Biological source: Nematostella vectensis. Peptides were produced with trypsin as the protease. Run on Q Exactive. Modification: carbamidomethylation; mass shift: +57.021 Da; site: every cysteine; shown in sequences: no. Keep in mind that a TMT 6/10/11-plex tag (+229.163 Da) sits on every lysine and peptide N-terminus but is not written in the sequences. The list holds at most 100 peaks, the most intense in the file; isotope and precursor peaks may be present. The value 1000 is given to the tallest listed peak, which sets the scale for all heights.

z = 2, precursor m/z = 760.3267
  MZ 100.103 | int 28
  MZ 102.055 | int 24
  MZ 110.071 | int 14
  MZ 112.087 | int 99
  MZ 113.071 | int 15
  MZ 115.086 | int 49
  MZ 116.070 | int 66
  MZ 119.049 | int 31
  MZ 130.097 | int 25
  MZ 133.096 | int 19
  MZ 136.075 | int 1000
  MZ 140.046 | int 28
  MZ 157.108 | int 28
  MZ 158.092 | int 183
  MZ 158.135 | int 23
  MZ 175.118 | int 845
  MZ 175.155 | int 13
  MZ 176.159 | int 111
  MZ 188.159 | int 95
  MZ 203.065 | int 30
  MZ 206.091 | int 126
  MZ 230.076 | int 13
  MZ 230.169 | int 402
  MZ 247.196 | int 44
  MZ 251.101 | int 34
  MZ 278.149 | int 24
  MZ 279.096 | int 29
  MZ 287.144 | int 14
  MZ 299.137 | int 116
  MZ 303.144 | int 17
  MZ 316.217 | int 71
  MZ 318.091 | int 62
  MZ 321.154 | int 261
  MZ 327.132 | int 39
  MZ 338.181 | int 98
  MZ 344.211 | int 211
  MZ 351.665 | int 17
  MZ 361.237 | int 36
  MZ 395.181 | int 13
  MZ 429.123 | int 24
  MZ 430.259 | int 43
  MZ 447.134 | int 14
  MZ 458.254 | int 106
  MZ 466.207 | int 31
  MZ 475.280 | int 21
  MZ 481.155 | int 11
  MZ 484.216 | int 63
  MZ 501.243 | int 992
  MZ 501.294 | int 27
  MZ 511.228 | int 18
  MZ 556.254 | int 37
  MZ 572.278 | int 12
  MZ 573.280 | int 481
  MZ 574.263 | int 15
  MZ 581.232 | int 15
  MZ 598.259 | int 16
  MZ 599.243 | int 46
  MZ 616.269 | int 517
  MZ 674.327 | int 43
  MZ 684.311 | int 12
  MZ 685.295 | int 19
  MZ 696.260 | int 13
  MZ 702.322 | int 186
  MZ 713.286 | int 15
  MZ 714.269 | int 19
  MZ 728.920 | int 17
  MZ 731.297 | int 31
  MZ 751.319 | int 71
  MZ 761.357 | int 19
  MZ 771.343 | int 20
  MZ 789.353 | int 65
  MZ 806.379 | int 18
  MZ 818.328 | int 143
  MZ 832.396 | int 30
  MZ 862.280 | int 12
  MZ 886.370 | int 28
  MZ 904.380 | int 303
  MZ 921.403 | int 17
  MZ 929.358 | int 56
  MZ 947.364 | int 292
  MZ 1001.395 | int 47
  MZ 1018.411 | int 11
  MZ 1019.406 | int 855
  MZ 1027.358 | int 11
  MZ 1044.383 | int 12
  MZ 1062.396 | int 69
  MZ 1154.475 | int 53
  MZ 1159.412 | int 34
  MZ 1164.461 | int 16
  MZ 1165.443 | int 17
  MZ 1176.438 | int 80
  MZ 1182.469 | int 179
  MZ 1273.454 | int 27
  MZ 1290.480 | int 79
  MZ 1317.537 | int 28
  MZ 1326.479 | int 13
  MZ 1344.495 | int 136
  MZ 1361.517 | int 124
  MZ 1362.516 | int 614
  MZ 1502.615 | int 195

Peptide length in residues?
10 residues in total.

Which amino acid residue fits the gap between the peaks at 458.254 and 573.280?
The separation is 115.026, consistent with aspartate (D) at residue mass 115.027.

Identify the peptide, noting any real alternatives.
NNDESDDYYR
Confidence: firm, 99%
Competing matches: none in contention

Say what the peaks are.
175.12 y_1, 338.18 y_2, 501.24 y_3, 616.27 y_4, 731.30 y_5, 818.33 y_6, 947.36 y_7, 1062.40 y_8, 1176.44 y_9, 344.21 b_1, 458.25 b_2, 573.28 b_3, 702.32 b_4, 789.35 b_5, 904.38 b_6, 1019.41 b_7, 1182.47 b_8, 157.11 y_1-H2O, 158.09 y_1-NH3, 321.15 y_2-NH3, 484.22 y_3-NH3, 598.26 y_4-H2O, 599.24 y_4-NH3, 713.29 y_5-H2O, 714.27 y_5-NH3, 929.36 y_7-H2O, 1044.38 y_8-H2O, 1159.41 y_9-NH3, 556.25 b_3-NH3, 684.31 b_4-H2O, 685.30 b_4-NH3, 771.34 b_5-H2O, 886.37 b_6-H2O, 1001.40 b_7-H2O, 1164.46 b_8-H2O, 1165.44 b_8-NH3, 316.22 a_1, 430.26 a_2, 674.33 a_4, 761.36 a_5, 1154.48 a_8, 751.32 prec-H2O 2+, 203.07 int(SD), 230.08 int(ND), 251.10 int(DY-CO), 279.10 int(DY), 299.14 int(YY-CO), 318.09 int(SDD), 327.13 int(YY), 447.13 int(DESD), 481.16 int(SDDY), 102.06 imm. E, 112.09 imm. R-NH3, 136.08 imm. Y, 230.17 intact tag

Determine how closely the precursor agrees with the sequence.
Error -2.4 ppm vs. calculated m/z 760.3286.

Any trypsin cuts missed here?
None were missed.